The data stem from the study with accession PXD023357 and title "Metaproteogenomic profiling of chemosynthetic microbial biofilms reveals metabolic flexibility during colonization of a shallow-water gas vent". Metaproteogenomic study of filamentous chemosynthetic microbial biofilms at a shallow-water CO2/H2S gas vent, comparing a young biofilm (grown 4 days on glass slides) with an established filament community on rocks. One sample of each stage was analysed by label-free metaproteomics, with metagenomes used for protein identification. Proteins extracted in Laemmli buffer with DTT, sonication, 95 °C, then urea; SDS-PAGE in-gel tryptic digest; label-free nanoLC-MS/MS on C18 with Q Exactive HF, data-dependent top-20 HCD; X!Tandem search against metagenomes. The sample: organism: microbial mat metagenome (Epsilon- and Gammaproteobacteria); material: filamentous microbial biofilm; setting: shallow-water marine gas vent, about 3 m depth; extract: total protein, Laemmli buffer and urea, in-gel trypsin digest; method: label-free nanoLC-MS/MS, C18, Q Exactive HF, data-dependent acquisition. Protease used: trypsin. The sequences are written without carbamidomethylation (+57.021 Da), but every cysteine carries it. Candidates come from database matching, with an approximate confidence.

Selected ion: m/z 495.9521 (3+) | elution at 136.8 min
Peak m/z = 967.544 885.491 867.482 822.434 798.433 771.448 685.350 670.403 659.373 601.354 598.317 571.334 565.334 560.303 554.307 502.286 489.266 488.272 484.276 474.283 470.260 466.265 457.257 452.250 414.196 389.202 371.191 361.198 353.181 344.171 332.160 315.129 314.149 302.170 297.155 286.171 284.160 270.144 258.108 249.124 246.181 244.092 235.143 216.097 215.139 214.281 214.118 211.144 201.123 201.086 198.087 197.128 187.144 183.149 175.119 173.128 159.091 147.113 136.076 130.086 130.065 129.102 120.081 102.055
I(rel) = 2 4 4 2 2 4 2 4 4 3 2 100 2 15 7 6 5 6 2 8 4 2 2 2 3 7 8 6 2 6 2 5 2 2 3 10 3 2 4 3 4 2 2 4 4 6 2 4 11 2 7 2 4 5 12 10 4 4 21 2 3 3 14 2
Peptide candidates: {"ISSTLVNTVPLWR": "99%"}
Modified residues: none; Chemical formula: C68H112N18O19; Calculated mass: 1484.8351 Da; Precursor mass error: -0.4 ppm; Backbone bonds with an ion: 10 of 12; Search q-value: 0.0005; Observed mass: 1484.834 Da
Fragment assignments:
159.091 imm. W
173.128 a(2)
175.119 y(1)
183.149 int PL-28
187.144 int TL-28
197.128 int VP
198.087 int NT-18
201.123 b(2)
211.144 int PL
214.118 int VN
215.139 int TL
216.097 int NT
270.144 b(3)-18
284.160 int STL-18
286.171 y(4)^2
302.170 int STL
344.171 y(2)-17
361.198 y(2)
371.191 b(4)-18
389.202 b(4)
457.257 y(3)-17
474.283 y(3)
484.276 b(5)-18
502.286 b(5)
554.307 y(4)-17
571.334 y(4)
601.354 b(6)
670.403 y(5)
771.448 y(6)
798.433 b(8)-18
867.482 y(7)-18
885.491 y(7)